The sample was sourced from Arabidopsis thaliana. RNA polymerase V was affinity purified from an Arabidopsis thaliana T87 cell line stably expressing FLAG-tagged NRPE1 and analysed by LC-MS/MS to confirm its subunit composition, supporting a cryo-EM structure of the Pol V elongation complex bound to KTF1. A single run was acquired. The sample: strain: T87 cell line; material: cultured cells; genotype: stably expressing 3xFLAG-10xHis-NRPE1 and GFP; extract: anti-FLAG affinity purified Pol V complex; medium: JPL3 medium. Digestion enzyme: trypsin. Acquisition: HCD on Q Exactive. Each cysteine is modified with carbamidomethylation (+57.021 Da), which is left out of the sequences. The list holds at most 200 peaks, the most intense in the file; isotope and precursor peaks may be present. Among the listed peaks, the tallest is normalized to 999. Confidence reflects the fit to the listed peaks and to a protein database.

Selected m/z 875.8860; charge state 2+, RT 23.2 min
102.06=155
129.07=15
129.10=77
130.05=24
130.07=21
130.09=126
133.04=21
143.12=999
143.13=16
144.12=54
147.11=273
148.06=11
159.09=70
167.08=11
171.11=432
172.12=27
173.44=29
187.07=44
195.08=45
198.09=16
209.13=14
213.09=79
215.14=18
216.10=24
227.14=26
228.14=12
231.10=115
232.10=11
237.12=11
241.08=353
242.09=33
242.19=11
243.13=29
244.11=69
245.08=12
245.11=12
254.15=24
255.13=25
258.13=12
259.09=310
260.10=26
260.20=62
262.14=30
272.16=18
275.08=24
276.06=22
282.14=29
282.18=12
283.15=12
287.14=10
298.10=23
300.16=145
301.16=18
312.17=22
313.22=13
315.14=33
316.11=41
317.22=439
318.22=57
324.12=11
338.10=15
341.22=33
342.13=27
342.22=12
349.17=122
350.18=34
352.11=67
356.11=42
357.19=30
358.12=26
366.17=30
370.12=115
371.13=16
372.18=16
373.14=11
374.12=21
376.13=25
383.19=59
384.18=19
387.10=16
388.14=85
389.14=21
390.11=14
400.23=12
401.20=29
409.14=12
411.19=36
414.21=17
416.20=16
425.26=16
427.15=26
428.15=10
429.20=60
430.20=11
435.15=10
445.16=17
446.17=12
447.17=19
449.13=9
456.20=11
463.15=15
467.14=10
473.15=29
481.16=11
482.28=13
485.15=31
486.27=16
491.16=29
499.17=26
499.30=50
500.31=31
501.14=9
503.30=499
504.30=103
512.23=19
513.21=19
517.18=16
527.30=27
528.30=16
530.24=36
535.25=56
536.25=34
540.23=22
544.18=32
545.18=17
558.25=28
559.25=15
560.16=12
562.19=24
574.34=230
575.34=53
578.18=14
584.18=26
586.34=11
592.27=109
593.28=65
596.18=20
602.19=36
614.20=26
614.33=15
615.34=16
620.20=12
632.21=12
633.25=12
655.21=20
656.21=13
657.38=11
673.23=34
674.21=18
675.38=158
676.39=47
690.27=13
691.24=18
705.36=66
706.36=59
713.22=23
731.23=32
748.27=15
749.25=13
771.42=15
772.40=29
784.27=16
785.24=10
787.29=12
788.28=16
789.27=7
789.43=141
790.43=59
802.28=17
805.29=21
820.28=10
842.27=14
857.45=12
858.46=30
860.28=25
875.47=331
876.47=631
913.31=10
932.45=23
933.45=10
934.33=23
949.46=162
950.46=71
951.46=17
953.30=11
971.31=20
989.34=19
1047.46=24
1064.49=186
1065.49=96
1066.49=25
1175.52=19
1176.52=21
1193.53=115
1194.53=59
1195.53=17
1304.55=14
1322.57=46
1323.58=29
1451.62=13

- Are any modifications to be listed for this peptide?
  No, nothing to report.

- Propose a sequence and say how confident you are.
  #1 GIEEEEDCNTAWGIK 0.99

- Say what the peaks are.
  102.06: imm E
129.10: y1-H2O
130.09: y1-NH3
133.04: imm C(cam)
143.12: a2
144.12: a2 13C
147.11: y1
159.09: imm W
171.11: b2
172.12: b2 13C
198.09: internal-NT-H2O
215.14: internal-IE-CO
216.10: internal-NT
231.10: internal-EE-CO
232.10: internal-EE-CO 13C
241.08: internal-EE-H2O
242.09: internal-EE-H2O 13C
242.19: y2-H2O
243.13: internal-IE
244.11: internal-WG
245.08: internal-ED
245.11: internal-WG 13C
258.13: internal-AW
259.09: internal-EE
260.10: internal-EE 13C
260.20: y2
272.16: a3
275.08: internal-CN
276.06: internal-DC
282.14: b3-H2O
283.15: b3-H2O 13C
287.14: internal-NTA
300.16: b3
301.16: b3 13C
315.14: internal-AWG
317.22: y3
318.22: y3 13C
356.11: internal-EED-H2O
357.19: internal-WGI
358.12: internal-CNT-H2O
370.12: internal-EEE-H2O
371.13: internal-EEE-H2O 13C
372.18: internal-IEE
374.12: internal-EED
376.13: internal-CNT
388.14: internal-EEE
389.14: internal-EEE 13C
390.11: internal-DCN
401.20: a4
411.19: b4-H2O
416.20: internal-TAWG
429.20: b4
430.20: b4 13C
447.17: internal-CNTA
486.27: y4-NH3
491.16: internal-DCNT
503.30: y4
504.30: y4 13C
517.18: internal-EEEE
530.24: a5
540.23: b5-H2O
558.25: b5
559.25: b5 13C
574.34: y5
575.34: y5 13C
657.38: y6-H2O
675.38: y6
676.39: y6 13C
771.42: y7-H2O
772.40: y7-NH3
789.43: y7
790.43: y7 13C
949.46: y8
950.46: y8 13C
951.46: y8 13C2
1047.46: y9-NH3
1064.49: y9
1065.49: y9 13C
1066.49: y9 13C2
1175.52: y10-H2O
1176.52: y10-H2O 13C
1193.53: y10
1194.53: y10 13C
1195.53: y10 13C2
1304.55: y11-H2O
1322.57: y11
1323.58: y11 13C
1451.62: y12

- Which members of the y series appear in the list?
  y1, y2, y3, y4, y5, y6, y7, y8, y9, y10, y11 and y12.

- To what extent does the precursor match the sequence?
  The m/z calculates to 875.8831, so the error is +3.3 ppm.

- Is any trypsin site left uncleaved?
  None were missed.

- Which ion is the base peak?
  m/z 143.12 is due to a2, that is, the first 2 residues (GI), charge 1+, minus CO.